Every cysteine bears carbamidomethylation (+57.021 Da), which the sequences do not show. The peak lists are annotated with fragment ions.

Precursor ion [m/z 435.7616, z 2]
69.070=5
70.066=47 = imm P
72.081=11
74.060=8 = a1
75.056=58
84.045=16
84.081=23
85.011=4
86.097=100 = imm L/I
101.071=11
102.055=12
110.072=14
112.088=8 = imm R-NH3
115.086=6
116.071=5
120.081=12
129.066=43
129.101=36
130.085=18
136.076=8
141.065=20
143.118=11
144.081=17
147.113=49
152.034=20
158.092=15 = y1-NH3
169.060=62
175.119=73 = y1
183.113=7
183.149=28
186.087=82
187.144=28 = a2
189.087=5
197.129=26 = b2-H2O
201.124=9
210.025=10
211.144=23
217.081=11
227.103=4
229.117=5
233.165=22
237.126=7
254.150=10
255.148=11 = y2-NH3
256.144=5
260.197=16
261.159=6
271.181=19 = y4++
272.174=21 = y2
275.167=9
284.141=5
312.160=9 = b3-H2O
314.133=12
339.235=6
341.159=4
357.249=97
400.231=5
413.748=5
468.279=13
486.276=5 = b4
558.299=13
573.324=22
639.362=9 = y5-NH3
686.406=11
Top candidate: TLDRLPR (prob. 0.90)
Error: +0.4 ppm
Explained intensity: 29%
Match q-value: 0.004
Observed mass: 869.509 Da

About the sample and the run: This one is from Mus musculus. Retina lysates in T-PER, SDS-PAGE with lanes cut into 3 fractions, in-gel trypsin digestion; nano-LC on a C18 column coupled to a Q Exactive HF-X, top-18 data-dependent MS2. Sample details: strain: C57BL/6J; material: retina; extract: global proteome (no glycan enrichment). Enzyme: trypsin. MS2 fragmentation method: HCD.